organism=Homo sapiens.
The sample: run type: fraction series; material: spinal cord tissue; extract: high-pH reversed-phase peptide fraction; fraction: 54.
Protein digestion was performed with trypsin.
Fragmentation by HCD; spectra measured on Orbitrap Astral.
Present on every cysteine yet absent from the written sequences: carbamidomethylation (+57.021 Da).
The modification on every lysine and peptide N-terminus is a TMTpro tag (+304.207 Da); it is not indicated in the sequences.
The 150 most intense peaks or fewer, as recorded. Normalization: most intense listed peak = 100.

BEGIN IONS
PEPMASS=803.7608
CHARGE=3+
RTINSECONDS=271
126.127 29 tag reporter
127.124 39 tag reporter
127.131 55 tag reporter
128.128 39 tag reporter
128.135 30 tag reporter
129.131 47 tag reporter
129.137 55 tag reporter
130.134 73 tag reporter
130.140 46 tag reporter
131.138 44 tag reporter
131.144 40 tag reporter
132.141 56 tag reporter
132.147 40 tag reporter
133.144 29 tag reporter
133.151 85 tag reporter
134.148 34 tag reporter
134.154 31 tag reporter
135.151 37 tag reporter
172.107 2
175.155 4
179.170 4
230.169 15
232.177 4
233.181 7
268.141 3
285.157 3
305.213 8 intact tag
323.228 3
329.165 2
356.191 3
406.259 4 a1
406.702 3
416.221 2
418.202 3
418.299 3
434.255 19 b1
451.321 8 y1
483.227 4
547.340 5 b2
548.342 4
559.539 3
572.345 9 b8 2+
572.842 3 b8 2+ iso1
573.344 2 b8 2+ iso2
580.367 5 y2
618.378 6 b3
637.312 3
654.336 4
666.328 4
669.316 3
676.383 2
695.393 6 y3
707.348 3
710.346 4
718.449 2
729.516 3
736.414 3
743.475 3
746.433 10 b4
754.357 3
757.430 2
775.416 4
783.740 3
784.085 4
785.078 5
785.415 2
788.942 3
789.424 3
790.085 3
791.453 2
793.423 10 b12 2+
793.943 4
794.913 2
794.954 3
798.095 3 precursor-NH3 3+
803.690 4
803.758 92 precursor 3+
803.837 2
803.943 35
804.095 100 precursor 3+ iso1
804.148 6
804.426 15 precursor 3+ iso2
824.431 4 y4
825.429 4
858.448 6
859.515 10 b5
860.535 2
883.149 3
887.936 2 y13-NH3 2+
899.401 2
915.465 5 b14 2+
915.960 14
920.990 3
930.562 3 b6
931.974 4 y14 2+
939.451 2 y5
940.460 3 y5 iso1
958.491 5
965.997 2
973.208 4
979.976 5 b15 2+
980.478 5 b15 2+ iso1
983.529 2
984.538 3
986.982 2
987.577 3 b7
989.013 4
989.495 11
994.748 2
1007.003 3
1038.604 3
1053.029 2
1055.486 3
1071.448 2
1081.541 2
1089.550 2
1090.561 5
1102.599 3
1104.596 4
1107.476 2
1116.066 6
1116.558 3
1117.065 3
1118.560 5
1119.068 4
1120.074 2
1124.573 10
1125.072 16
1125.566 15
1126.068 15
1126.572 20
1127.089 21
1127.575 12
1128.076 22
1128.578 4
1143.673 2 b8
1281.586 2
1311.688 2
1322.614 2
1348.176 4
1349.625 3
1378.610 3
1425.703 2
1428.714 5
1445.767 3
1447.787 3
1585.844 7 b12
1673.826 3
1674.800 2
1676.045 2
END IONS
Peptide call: ELAQIAGRPTEDEDEK
Probability: 99%
Calculated monoisotopic mass: 2408.2680 Da | Error: -3.1 ppm | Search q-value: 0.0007 | From protein: Protein phosphatase 1G (PPM1G, O15355) | Neutral mass: 2408.261 Da